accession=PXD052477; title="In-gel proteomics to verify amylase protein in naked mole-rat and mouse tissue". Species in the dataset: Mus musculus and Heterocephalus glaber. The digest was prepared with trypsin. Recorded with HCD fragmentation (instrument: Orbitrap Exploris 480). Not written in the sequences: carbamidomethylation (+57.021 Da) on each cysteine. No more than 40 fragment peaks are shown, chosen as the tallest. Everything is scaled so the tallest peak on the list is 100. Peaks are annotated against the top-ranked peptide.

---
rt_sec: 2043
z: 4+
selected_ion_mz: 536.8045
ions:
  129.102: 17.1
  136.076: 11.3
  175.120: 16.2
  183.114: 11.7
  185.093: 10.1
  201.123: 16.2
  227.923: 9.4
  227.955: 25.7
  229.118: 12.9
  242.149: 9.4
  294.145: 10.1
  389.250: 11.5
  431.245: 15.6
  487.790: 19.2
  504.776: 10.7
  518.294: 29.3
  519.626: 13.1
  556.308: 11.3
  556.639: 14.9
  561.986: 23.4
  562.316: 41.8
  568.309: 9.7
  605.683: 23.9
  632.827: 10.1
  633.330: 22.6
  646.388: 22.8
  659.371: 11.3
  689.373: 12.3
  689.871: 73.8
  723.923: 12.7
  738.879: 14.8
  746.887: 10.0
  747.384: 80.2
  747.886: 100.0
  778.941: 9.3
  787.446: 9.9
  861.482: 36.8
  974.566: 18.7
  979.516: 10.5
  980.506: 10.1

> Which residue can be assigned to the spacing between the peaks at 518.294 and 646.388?
Observed difference: 128.094. Matching residue: lysine (K). Residue mass: 128.095.

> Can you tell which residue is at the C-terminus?
R, arginine.

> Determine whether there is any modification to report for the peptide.
Nope.

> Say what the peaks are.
{"y1+": 175.120, "y3+": 389.250, "y4+": 518.294, "y5+": 646.388, "y7+": 861.482, "y7++": 431.245, "y8+": 974.566, "y8++": 487.790, "y11++": 659.371, "y13++": 787.446, "y15+++": 605.683, "y13-NH3++": 778.941}

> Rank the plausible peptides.
ETVLQQKETILSQKETIR
Probability: 98%